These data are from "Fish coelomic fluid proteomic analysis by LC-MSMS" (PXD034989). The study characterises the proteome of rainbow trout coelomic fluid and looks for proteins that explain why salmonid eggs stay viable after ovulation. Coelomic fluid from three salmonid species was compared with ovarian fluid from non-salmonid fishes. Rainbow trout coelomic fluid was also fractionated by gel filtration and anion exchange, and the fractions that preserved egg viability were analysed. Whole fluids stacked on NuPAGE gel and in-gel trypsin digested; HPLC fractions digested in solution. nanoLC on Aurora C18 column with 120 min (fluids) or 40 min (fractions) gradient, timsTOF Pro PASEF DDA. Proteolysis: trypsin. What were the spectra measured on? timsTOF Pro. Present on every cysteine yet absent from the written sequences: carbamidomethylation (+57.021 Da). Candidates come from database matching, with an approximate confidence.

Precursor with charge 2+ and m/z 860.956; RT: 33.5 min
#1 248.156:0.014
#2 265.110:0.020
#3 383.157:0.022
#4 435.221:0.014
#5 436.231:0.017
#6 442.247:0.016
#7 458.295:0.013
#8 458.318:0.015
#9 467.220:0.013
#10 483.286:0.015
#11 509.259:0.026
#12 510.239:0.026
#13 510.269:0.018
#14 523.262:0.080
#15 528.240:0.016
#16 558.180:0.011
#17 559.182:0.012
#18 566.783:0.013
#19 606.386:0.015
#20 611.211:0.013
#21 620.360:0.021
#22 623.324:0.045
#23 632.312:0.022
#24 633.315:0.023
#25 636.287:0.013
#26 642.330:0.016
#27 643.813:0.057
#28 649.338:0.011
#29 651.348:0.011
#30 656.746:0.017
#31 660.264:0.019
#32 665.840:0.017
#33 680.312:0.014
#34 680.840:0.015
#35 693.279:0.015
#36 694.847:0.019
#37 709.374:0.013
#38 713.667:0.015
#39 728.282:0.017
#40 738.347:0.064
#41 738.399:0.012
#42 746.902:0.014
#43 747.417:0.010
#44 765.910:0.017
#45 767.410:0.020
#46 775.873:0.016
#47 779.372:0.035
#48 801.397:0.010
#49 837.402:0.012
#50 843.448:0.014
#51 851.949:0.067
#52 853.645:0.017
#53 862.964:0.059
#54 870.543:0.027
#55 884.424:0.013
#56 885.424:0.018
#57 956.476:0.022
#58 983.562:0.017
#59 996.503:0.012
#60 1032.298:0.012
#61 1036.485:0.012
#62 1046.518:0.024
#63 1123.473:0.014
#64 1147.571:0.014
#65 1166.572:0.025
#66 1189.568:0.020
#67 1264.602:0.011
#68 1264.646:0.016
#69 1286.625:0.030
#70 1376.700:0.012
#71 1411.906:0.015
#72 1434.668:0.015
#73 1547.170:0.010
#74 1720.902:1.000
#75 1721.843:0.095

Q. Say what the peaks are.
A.
248.156	y(2)
458.295	y(4)
467.220	b(4)
483.286	y(9)-H2O 2+
523.262	b(9) 2+
623.324	b(5)
632.312	b(11) 2+
680.840	b(12) 2+
738.347	b(6)
738.399	y(13)-NH3 2+
746.902	y(13) 2+
851.949	prec-H2O 2+
983.562	y(9)
1720.902	prec

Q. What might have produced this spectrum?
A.
1) LDTHRDGLHAFPITK (99%)

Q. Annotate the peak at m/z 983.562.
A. Assignment for m/z 983.562: y(9), i.e. the last 9 residues (GLHAFPITK), charge 1+.